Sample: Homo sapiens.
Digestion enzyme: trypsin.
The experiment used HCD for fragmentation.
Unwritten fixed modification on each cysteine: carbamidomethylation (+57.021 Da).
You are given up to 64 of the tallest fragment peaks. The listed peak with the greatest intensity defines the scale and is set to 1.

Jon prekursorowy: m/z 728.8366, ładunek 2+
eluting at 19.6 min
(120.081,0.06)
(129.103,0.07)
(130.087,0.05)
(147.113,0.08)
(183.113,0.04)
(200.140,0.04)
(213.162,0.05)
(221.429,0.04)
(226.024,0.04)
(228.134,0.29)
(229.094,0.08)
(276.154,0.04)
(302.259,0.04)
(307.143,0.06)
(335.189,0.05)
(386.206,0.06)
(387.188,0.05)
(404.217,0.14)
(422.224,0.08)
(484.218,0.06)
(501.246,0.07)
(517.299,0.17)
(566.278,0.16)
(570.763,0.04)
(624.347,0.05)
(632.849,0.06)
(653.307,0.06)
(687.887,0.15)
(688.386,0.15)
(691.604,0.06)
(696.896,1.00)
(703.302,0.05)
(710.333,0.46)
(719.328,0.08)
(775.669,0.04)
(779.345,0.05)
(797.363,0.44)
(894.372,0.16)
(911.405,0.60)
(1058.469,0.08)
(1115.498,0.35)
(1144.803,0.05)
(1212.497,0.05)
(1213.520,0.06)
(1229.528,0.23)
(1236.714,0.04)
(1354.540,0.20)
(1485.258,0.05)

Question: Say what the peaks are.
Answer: 147.113: y1 +K; 335.189: y3 +ST; 422.224: y4 +S; 566.278: y6 +GS; 653.307: y7 +S; 710.333: y8 +G; 797.363: y9 +S; 911.405: y10 +N; 1058.469: y11 +F; 1115.498: y12 +G; 1229.528: y13 +N; 228.134: b2 +LN; 129.103: y1-H2O; 130.087: y1-NH3; 404.217: y4-H2O; 779.345: y9-H2O; 894.372: y10-NH3; 1212.497: y13-NH3; 200.140: a2; 229.094: internal NN; 120.081: Imm-F

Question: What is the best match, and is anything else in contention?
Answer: LNNGFNSGSGSSSTK (0.99)

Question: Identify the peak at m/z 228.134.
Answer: At m/z 228.134 the ion is b2, which denotes the first 2 residues (LN), charge 1+.

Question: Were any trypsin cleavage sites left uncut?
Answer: None.